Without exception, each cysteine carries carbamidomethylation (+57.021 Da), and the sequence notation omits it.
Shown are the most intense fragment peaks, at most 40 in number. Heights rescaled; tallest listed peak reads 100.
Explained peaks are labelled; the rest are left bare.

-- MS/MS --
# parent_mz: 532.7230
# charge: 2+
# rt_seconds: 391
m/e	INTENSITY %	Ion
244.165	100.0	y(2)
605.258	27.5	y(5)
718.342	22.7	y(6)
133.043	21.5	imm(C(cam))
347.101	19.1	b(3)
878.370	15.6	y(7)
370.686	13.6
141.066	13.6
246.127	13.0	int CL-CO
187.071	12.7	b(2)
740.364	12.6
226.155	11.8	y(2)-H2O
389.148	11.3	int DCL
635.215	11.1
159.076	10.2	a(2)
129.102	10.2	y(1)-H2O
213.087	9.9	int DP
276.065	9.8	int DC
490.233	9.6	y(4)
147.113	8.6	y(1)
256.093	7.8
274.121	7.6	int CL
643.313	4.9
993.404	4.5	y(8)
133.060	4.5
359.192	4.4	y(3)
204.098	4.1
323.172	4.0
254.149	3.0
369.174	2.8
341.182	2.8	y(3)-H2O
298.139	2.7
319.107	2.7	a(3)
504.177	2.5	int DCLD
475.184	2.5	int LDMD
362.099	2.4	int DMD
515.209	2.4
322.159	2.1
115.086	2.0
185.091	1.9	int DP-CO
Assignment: ADCLDMDPK, 99%
Calculated mass: 1063.4314 Da
Error: +0.0 ppm
Matched intensity: 79%
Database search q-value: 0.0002
Observed mass: 1063.431 Da

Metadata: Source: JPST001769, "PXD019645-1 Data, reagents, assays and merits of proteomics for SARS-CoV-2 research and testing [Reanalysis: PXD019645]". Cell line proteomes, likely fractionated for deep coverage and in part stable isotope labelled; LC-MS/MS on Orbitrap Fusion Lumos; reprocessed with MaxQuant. Protein cleavage by trypsin. Which instrument? Orbitrap Fusion Lumos.